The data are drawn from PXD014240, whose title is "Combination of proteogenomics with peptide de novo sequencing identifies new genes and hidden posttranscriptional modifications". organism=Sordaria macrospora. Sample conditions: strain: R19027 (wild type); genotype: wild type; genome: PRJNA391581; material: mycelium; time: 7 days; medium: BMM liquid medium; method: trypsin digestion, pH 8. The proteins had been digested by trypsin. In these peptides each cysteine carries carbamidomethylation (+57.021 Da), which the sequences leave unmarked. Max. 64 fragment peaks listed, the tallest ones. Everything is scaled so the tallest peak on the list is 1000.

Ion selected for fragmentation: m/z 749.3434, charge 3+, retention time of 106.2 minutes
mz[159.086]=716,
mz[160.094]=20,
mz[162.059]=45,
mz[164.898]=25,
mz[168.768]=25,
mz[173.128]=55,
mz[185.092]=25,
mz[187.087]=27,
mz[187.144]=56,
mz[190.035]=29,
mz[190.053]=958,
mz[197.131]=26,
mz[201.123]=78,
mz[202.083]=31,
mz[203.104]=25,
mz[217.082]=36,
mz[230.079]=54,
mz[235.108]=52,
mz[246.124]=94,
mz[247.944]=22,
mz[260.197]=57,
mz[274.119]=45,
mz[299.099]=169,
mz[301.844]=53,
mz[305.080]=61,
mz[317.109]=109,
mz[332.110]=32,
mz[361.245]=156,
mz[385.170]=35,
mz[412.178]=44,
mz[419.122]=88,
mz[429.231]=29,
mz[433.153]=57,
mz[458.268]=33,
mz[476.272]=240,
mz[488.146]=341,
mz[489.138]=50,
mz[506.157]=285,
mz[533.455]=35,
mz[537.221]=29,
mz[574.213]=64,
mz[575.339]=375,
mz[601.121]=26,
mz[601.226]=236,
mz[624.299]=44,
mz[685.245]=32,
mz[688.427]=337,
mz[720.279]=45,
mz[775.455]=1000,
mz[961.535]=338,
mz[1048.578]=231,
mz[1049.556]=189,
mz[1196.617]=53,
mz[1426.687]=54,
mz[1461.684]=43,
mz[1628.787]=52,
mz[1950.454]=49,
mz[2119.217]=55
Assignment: (ac)-M(ox)DNSITTDDFSWSLVDTIK, 99%
Chemical formula: C97H148N22O37S; Theoretical neutral mass: 2245.0096 Da; Matched intensity: 75%; Protein: NAD(P)-binding protein (SMACR_01247, A0A8S8ZJX2); Species: Sordaria macrospora; Measured neutral mass: 2245.008 Da; Order not fixed by the main ion series: I5-T6, T7-F10, I18-K19
Annotated peaks: 162.059 is a1, 173.128 is int SI-CO, 185.092 is int TT-H2O, 190.053 is b1, 201.123 is int SI, 202.083 is int NS, 203.104 is int TT, 217.082 is int TD, 230.079 is int DN, 235.108 is int FS, 246.124 is int SW-CO, 260.197 is y2, 274.119 is int SW, 299.099 is int DNS-H2O, 305.080 is b2, 317.109 is int DNS, 332.110 is int TDD, 361.245 is y3, 419.122 is b3, 429.231 is int LVDT, 433.153 is int TTDD, 476.272 is y4, 488.146 is b4-H2O, 506.157 is b4, 575.339 is y5, 601.226 is b5-H2O, 688.427 is y6, 720.279 is b6, 775.455 is y7, 961.535 is y8, 1048.578 is y9